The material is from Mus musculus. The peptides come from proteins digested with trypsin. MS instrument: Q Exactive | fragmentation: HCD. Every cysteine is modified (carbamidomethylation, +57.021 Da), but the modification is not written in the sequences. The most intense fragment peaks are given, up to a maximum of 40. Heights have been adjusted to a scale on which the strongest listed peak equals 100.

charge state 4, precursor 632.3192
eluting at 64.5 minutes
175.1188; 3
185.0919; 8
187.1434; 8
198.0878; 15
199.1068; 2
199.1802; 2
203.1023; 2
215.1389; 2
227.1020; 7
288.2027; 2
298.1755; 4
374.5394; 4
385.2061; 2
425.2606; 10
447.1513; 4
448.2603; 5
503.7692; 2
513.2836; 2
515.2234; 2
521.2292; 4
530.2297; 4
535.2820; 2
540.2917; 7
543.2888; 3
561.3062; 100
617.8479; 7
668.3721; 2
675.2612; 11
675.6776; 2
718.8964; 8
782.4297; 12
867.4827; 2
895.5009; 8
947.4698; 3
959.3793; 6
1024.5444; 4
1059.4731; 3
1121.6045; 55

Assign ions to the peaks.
{"175.12": "y1", "288.20": "y2", "425.26": "y3", "540.29": "y4", "782.43": "y5", "448.26": "y6²⁺", "1024.54": "y7", "1121.60": "y8", "561.31": "y8²⁺", "374.54": "y8³⁺", "617.85": "y9²⁺", "668.37": "y10²⁺", "718.90": "y11²⁺", "503.77": "y7-H2O²⁺", "198.09": "b3-H2O", "959.38": "b10-H2O", "185.09": "internal PS", "187.14": "internal LT-CO", "199.11": "internal PE-CO", "203.10": "internal TT", "215.14": "internal LT", "227.10": "internal PE", "447.15": "internal PSDM(+15.99)", "675.26": "internal PSDM(+15.99)LD"}

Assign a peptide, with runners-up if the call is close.
GSAPSDM(+15.99)LDSLTTIPELK(+114.04)DHLR - near certain

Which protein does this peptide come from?
Fermitin family homolog 3 (Fermt3, Q8K1B8), residues 336 to 357.

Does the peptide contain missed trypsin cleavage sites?
The peptide contains none.